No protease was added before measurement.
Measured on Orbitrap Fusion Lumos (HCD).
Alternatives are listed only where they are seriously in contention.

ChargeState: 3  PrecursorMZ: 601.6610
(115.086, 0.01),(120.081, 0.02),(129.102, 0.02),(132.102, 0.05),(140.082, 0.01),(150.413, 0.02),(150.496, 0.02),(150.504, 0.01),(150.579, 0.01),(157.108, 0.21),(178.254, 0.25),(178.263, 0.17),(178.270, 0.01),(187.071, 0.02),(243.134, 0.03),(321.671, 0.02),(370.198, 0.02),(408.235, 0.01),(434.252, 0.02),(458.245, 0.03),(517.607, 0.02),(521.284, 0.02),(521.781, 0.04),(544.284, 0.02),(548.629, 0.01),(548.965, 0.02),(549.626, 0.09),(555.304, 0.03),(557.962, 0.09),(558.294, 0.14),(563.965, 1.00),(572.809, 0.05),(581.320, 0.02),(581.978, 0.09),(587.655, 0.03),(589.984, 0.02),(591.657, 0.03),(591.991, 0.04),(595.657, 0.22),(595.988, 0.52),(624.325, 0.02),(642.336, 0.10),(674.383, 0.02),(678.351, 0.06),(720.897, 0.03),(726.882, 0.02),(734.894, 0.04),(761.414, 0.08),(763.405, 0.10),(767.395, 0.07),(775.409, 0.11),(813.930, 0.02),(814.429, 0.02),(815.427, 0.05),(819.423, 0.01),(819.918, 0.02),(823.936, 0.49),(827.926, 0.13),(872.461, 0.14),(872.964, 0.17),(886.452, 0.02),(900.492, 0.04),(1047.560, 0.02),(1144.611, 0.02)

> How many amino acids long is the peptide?
Residue count: 16.

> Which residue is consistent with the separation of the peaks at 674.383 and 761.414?
The match is serine (S): gap 87.031, residue mass 87.032.

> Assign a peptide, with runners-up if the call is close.
RPPGFSPFRSSRIGEI
Posterior probability: 0.99
Next best: none

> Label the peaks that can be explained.
imm. F	120.081
y1	132.102
internal GE	187.071
y2-H2O	243.134
b6++	321.671
b7++	370.198
b4	408.235
b9++	521.781
y15+++	549.626
b5	555.304
y10-NH3++	572.809
y10++	581.320
precursor-H2O+++	595.657
precursor-NH3+++	595.988
b6-H2O	624.325
b6	642.336
y6	674.383
b12-NH3++	678.351
y13++	726.882
b13-NH3++	734.894
y7	761.414
b14-NH3++	763.405
y14++	775.409
y15-NH3++	815.427
y15++	823.936
b15-NH3++	827.926
b8	886.452
y8-NH3	900.492
y9-NH3	1047.560
y10-NH3	1144.611